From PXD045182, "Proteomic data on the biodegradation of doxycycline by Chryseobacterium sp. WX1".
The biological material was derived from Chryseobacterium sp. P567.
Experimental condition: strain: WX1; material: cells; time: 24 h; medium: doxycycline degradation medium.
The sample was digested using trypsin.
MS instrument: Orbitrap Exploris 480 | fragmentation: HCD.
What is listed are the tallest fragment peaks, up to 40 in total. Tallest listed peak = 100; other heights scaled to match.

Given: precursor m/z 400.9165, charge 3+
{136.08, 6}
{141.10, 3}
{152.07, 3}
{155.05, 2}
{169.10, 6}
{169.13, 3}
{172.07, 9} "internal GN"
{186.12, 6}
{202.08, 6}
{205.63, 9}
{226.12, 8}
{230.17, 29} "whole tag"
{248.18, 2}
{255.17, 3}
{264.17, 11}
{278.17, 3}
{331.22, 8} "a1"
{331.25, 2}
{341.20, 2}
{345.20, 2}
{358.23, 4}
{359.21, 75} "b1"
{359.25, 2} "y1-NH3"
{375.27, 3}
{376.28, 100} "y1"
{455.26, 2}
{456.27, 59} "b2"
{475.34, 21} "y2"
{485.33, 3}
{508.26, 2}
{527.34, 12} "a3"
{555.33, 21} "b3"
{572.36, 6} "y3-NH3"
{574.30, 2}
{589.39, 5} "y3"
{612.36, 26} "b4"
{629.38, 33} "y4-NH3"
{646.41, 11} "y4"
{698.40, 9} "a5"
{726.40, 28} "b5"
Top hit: [TMT6plex]-EPVGNVK[TMT6plex]
Estimated probability: 0.99
Competing matches: -
Mods: a TMT 6/10/11-plex tag on the N-terminus and a TMT 6/10/11-plex tag on K7; Calculated monoisotopic mass: 1199.7280 Da; Bond coverage: 6 of 6; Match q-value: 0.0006; Observed mass: 1199.728 Da; Order taken from the database: none